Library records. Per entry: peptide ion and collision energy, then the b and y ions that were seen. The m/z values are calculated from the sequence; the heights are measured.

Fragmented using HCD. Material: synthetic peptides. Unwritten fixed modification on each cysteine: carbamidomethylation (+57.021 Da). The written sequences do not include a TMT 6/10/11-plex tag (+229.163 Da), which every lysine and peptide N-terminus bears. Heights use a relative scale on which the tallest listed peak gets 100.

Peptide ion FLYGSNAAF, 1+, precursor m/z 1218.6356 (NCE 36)
166.086|2 <y1>
377.239|100 <b1>
490.323|75 <b2>
653.386|33 <b3>
710.407|25 <b4>
797.440|18 <b5>
911.482|42 <b6>
982.520|12 <b7>
1053.557|4 <b8>

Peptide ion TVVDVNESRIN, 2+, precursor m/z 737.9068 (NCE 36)
133.061|4 <y1>
246.145|5 <y2>
331.218|33 <b1>
402.246|2 <y3>
430.286|30 <b2>
489.278|34 <y4>
529.355|24 <b3>
615.338|69 <b9++>
618.321|3 <y5>
644.382|100 <b4>
671.880|11 <b10++>
732.363|8 <y6>
743.450|32 <b5>
831.432|57 <y7>
857.493|28 <b6>
946.459|16 <y8>
986.536|29 <b7>
1045.527|21 <y9>
1073.568|9 <b8>
1144.596|19 <y10>
1229.669|5 <b9>

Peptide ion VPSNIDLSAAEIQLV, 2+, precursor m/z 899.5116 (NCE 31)
118.086|16 <y1>
231.170|16 <y2>
329.239|50 <b1>
359.229|19 <y3>
627.366|25 <b4>
740.450|44 <b5>
855.477|100 <b6>
968.561|66 <b7>
1055.593|56 <b8>
1126.631|53 <b9>
1197.668|38 <b10>
1326.710|88 <b11>
1439.794|25 <b12>
1567.853|6 <b13>

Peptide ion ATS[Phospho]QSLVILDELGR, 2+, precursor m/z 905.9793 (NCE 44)
175.119|49 <y1>
232.140|15 <y2>
301.207|46 <b1>
345.224|44 <y3>
402.255|17 <b2>
474.267|100 <y4>
589.294|12 <y5>
702.378|12 <y6>
815.462|11 <y7>
914.531|7 <y8>
996.496|2 <b7>
1027.615|7 <y9>
1114.647|9 <y10>
1242.705|3 <y11>

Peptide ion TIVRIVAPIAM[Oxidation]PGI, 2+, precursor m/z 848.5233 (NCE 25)
189.123|1 <y2>
286.176|100 <y3>
331.218|3 <b1>
433.212|10 <y4>
444.302|2 <b2>
491.834|1 <b7++>
504.249|2 <y5>
543.370|2 <b3>
596.903|4 <b9++>
632.421|12 <b10++>
705.939|85 <b11++>
714.385|13 <y7>
754.465|2 <b12++>
782.976|11 <b13++>
785.423|6 <y8>
812.556|2 <b5>
911.624|7 <b6>
982.661|12 <b7>
1192.798|4 <b9>
1263.835|5 <b10>
1410.870|12 <b11>

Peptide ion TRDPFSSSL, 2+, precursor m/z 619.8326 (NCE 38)
132.102|31 <y1>
219.134|80 <y2>
306.166|10 <y3>
331.218|6 <b1>
350.203|8 <b4++>
393.198|4 <y4>
423.737|30 <b5++>
467.253|37 <b6++>
487.319|11 <b2>
510.769|45 <b7++>
554.285|61 <b8++>
602.346|100 <b3>
637.319|40 <y6>
846.467|10 <b5>
908.447|6 <y8>
933.499|8 <b6>
1020.531|10 <b7>
1107.563|4 <b8>

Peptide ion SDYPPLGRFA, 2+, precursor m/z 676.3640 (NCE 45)
237.123|10 <y2>
317.202|10 <b1>
393.224|3 <y3>
432.229|100 <b2>
450.246|5 <y4>
558.306|1 <b8++>
563.330|1 <y5>
595.292|72 <b3>
660.383|8 <y6>
692.345|7 <b4>
757.436|15 <y7>
789.398|1 <b5>
902.482|3 <b6>
920.499|21 <y8>
959.504|1 <b7>

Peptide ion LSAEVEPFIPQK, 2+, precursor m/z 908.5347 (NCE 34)
343.254|16 <b1>
376.276|16 <y1>
430.286|9 <b2>
501.323|7 <b3>
504.334|2 <y2>
601.387|100 <y3>
630.366|25 <b4>
714.471|6 <y4>
729.434|20 <b5>
858.477|41 <b6>
861.540|2 <y5>
955.530|3 <b7>
958.592|24 <y6>
1087.635|6 <y7>
1102.598|13 <b8>
1186.703|4 <y8>
1215.682|18 <b9>
1315.746|2 <y9>
1386.783|1 <y10>
1473.815|2 <y11>

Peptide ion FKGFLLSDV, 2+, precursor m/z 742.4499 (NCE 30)
233.113|3 <y2>
320.145|2 <y3>
377.239|3 <b1>
433.229|1 <y4>
469.797|14 <b4++>
526.339|47 <b5++>
582.881|55 <b6++>
626.397|31 <b7++>
683.910|100 <b8++>
734.497|2 <b2>
791.518|1 <b3>
938.586|2 <b4>
1051.670|5 <b5>
1107.661|2 <y8>
1164.755|2 <b6>